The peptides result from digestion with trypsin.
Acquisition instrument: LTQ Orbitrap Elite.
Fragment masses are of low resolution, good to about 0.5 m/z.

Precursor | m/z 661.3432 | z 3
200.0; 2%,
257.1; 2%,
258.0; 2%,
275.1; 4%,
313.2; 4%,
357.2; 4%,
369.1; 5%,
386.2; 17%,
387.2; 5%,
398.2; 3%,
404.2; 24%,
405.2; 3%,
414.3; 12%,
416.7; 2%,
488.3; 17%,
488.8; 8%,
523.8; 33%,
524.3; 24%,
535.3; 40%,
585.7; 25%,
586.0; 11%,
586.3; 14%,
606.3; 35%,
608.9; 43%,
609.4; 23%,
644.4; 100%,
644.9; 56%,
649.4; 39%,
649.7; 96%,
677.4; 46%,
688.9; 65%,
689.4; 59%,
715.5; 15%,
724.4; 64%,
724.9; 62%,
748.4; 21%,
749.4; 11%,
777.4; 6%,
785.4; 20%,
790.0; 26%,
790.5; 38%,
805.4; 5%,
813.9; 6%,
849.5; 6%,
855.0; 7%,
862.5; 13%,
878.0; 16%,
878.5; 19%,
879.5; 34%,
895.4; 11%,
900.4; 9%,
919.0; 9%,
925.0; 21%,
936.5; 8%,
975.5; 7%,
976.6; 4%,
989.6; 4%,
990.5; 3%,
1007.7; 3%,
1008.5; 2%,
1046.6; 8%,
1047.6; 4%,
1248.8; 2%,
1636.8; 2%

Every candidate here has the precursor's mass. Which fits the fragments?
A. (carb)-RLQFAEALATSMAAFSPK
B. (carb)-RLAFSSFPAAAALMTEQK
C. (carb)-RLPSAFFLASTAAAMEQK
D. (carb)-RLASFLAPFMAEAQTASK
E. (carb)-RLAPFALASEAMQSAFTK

Selected: C, (carb)-RLPSAFFLASTAAAMEQK. b and y ion matches: 3 for A, 6 for B, 20 for C, 9 for D and 5 for E.

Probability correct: 0.85
Annotated peaks: b1 at 200.0; y2-H2O at 257.1; y2 at 275.1; b2 at 313.2; y3-H2O at 386.2; y3 at 404.2; y3 isotope at 405.2; b8++ at 488.3; b9++ at 523.8; y4 at 535.3; y5 at 606.3; b11-H2O++ at 608.9; b12-H2O++ at 644.4; y6 at 677.4; b13++ at 688.9; b6 or b14-H2O++ at 715.5; b14++ at 724.4; y7 at 748.4; y7 isotope at 749.4; b15++ at 790.0; y8 at 849.5; b7 at 862.5; y9 at 936.5; b8 at 975.5; b8 isotope at 976.6; y10-H2O at 989.6; y10 at 1007.7; b9 at 1046.6; b9 isotope at 1047.6